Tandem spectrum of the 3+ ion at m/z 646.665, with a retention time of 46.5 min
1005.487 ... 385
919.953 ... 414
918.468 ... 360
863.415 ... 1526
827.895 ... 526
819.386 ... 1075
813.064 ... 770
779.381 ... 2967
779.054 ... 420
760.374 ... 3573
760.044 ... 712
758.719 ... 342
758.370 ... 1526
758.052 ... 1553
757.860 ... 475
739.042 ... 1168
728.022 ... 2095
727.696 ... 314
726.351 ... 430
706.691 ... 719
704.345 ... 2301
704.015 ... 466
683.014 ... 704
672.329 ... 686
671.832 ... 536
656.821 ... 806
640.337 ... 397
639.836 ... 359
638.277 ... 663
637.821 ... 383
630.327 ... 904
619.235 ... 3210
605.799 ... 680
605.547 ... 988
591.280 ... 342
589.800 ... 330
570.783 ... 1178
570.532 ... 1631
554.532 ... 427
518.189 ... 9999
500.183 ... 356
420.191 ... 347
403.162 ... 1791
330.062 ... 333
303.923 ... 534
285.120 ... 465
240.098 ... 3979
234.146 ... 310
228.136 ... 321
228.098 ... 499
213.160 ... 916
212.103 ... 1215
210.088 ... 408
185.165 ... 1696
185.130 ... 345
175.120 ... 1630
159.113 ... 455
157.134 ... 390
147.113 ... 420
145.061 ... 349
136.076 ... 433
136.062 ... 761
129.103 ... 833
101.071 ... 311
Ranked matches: {"VLADVQPC[Carbamidomethyl]HDNDKIVSK": "90%"}
Molecular formula: C82H136N24O28S
Calculated monoisotopic mass: 1936.9677 Da
Bond coverage: 6 of 16
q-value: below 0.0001
Stretches of unproven order: D4-Q6, P7-V15
Assignments: 147.113 [y1], 234.146 [y2], 656.821 [y11++], 827.895 [y14++], 863.415 [y15++], 919.953 [y16++], 213.160 [b2], 129.103 [y1-H2O], 819.386 [y14-NH3++], 185.165 [a2], 101.071 [immonium Q]

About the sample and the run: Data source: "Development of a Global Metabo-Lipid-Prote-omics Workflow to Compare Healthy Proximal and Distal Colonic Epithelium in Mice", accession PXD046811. Sample source (organism): Mus musculus. Recorded for this sample: genotype: wild type; health: healthy. Protease: trypsin. The spectra come from Q Exactive HF-X, and fragmentation was by HCD.